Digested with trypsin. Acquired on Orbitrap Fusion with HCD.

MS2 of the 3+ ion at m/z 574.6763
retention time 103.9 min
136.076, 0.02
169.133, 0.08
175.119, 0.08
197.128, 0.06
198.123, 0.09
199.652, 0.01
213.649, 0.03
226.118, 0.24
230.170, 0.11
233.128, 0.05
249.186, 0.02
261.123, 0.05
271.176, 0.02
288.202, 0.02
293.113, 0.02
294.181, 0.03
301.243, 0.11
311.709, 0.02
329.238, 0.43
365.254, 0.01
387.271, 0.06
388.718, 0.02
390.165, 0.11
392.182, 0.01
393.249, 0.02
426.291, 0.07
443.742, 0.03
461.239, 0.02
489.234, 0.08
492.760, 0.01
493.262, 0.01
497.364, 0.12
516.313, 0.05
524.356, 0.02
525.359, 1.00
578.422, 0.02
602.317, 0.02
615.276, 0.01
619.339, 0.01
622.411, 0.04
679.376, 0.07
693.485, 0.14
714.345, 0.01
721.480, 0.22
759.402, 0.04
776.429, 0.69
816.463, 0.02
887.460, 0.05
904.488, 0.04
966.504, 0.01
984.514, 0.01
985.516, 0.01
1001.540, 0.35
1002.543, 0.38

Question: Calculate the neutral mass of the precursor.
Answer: Neutral mass: 1721.007 Da; formula: (m/z − 1.00728) × 3.

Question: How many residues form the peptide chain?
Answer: Its length is 13 residues.

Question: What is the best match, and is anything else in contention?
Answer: [TMT6plex]-VPVPVPQPYEVIR
Posterior probability: 99%

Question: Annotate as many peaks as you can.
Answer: {"imm Y": 136.08, "internal-PV-28": 169.13, "y1": 175.12, "internal-PV": 197.13, "internal-PQ-28": 198.12, "internal-PQ": 226.12, "tag ion": 230.17, "internal-PY-28": 233.13, "internal-PY": 261.12, "y2-17": 271.18, "y2": 288.20, "internal-YE": 293.11, "internal-PVP": 294.18, "a1": 301.24, "b1": 329.24, "y3": 387.27, "y6^2": 388.72, "internal-PYE": 390.17, "internal-YEV": 392.18, "internal-PVPV": 393.25, "b2": 426.29, "y7-18^2": 443.74, "internal-PYEV": 489.23, "y8-17^2": 492.76, "y8-17^2 13C": 493.26, "a3": 497.36, "y4": 516.31, "b3": 525.36, "internal-PYEVI": 602.32, "internal-PQPYE": 615.28, "b4": 622.41, "y5": 679.38, "a5": 693.49, "internal-PQPYEV": 714.35, "b5": 721.48, "y6-17": 759.40, "y6": 776.43, "y7-17": 887.46, "y7": 904.49, "y8-17": 984.51, "y8-17 13C": 985.52, "y8": 1001.54, "y8 13C": 1002.54}

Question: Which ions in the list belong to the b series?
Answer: b1, b2, b3, b4 and b5.

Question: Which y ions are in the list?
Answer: y1, y2, y3, y4, y5, y6, y7 and y8.

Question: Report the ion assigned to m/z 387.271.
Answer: The signal at m/z 387.271 corresponds to y3, namely the last 3 residues (VIR), charge 1+.

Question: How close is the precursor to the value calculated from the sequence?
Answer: Theoretical m/z 574.6766; mass error -0.5 ppm.